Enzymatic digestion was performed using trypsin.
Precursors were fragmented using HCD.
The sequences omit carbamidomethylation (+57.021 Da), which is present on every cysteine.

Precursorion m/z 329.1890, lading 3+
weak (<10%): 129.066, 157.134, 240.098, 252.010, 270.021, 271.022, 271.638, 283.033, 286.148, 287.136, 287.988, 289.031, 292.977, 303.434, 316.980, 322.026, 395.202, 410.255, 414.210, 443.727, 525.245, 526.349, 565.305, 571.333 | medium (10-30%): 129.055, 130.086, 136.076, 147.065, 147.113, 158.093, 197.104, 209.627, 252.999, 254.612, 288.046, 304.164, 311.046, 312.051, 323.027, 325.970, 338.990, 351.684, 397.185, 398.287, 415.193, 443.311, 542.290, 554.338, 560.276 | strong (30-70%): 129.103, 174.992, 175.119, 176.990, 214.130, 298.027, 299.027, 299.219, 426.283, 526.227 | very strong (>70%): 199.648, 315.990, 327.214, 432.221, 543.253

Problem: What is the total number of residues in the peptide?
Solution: 8 residues long.

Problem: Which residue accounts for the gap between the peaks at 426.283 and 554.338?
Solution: Observed 128.055, residue mass 128.059, matched to glutamine (Q).

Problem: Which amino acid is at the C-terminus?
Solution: Arginine (R).

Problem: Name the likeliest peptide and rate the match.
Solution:
#1 GRLVQQER, probability 99%

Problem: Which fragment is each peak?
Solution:
158.093: y1-NH3
175.119: y1
197.104: b2-NH3
214.130: b2
271.638: y4-H2O++
286.148: y2-H2O
287.136: y2-NH3
299.219: a3
304.164: y2
327.214: b3
398.287: a4
414.210: y3-H2O
415.193: y3-NH3
426.283: b4
432.221: y3
526.349: a5
543.253: y4-NH3
554.338: b5
560.276: y4

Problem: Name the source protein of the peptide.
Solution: V-type proton ATPase subunit E (Vha26, A0A2B4SI00), residues 43 to 50.